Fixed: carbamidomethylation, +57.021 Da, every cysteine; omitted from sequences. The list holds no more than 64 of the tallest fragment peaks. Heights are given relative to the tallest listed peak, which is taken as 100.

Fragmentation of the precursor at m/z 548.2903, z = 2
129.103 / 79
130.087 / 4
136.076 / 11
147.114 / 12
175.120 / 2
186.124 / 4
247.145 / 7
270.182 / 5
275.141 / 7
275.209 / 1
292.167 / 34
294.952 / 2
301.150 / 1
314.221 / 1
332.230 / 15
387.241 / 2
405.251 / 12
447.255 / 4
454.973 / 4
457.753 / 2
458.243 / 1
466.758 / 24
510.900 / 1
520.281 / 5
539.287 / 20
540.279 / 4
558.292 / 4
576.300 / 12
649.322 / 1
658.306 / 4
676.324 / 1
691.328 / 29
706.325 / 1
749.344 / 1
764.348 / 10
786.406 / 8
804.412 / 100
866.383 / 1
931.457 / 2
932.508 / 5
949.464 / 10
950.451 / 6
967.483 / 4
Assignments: y1 +K = 147.114, y2 +K = 275.209, y3 +G = 332.230, y4 +D = 447.255, y5 +E = 576.300, y6 +D = 691.328, y7 +I = 804.412, y8 +K = 932.508, y8²⁺ = 466.758, b2 +YK = 292.167, b3 +I = 405.251, b4 +D = 520.281, b5 +E = 649.322, b6 +D = 764.348, b8 +GK = 949.464, y1-H2O = 129.103, y1-NH3 = 130.087, y3-H2O = 314.221, y5-H2O = 558.292, y7-H2O = 786.406, y8-H2O²⁺ = 457.753, y8-NH3²⁺ = 458.243, b2-NH3 = 275.141, b3-H2O = 387.241, b8-H2O = 931.457, p-H2O²⁺ = 539.287, internal GK = 186.124, internal DGK = 301.150, Imm-Y = 136.076
Peptide candidates: {"YKIDEDGKK": 0.99}
Modifications: none; Formula: C48H78N12O17; Monoisotopic mass: 1094.5608 Da; Error: +4.8 ppm; Intensity explained: 90%; Source protein: Eukaryotic translation initiation factor 3 subunit G (EIF3G, O75821); Residues whose order the peaks leave open: none

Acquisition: The sample was obtained from Homo sapiens. Fragmentation | HCD.